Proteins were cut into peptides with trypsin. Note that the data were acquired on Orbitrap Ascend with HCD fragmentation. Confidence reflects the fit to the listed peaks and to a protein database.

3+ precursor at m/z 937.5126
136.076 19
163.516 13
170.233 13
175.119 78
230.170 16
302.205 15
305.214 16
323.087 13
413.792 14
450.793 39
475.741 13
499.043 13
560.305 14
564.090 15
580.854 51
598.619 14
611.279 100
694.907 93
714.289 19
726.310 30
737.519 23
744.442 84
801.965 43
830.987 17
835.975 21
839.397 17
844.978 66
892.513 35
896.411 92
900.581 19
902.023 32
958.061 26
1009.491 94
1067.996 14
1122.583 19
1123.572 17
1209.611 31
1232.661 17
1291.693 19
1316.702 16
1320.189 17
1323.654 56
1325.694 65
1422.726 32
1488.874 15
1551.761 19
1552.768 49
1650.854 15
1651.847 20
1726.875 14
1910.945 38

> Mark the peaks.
[(175.119, "y1"), (611.279, "y5"), (726.310, "y6"), (839.397, "y7"), (896.411, "y8"), (1009.491, "y9"), (1122.583, "y10"), (1209.611, "y11"), (1323.654, "y12"), (1422.726, "y13"), (1551.761, "y14"), (1650.854, "y15"), (1910.945, "y17"), (737.519, "b1"), (900.581, "b2"), (450.793, "b2^2"), (580.854, "b4^2"), (694.907, "b6^2"), (744.442, "b7^2"), (844.978, "b9^2"), (958.061, "b11^2"), (835.975, "b9-H2O^2"), (892.513, "b10-H2O^2"), (136.076, "Y immonium"), (305.214, "cleaved tag"), (1651.847, "y15+i")]

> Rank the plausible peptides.
#1 (tmtpro)-K(tmtpro)YPYVEVNSILGIDSAYDR (prob. 99%)

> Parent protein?
UDP-glucose:glycoprotein glucosyltransferase 1 (UGGT1, Q9NYU2), residues 596 to 614.

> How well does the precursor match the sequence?
Referenced to the computed m/z of 937.5122, the error is +0.4 ppm.

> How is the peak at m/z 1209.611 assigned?
The peak at m/z 1209.611 is the ion y11, which here means the last 11 residues (SILGIDSAYDR), charge 1+.